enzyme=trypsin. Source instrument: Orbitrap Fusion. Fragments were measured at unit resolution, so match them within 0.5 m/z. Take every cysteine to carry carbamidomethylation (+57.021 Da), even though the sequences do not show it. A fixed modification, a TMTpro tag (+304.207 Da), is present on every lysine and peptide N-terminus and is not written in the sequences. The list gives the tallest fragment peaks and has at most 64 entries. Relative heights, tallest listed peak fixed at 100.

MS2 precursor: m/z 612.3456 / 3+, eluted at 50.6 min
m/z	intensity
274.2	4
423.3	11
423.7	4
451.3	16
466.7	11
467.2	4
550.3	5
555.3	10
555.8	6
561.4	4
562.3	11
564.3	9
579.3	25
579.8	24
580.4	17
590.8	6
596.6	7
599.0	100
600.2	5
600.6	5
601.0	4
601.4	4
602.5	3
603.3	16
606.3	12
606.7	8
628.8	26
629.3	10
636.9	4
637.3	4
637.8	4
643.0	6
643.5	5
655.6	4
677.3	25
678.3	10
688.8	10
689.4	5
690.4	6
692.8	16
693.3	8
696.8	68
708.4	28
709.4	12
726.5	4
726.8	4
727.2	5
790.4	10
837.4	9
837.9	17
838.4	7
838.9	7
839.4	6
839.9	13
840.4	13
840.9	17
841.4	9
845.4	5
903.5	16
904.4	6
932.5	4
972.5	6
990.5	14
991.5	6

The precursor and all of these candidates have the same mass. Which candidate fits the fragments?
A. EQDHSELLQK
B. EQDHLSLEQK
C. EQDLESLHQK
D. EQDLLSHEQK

Pick D, EQDLLSHEQK.

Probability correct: 0.99
Peak annotations:
y1: 451.3
y2: 579.3
y3: 708.4
y4: 845.4
y4^2: 423.3
y5: 932.5
y5^2: 466.7
y7^2: 579.8
y8^2: 637.3
b2: 562.3
b3: 677.3
b4: 790.4
b5: 903.5
b6: 990.5
b7^2: 564.3
b8^2: 628.8
y2-H2O: 561.4
y3-H2O: 690.4
b6-H2O: 972.5
b7-H2O^2: 555.3
parent-H2O^3: 606.3
b3 13C: 678.3
y3 13C: 709.4
b5 13C: 904.4
b6 13C: 991.5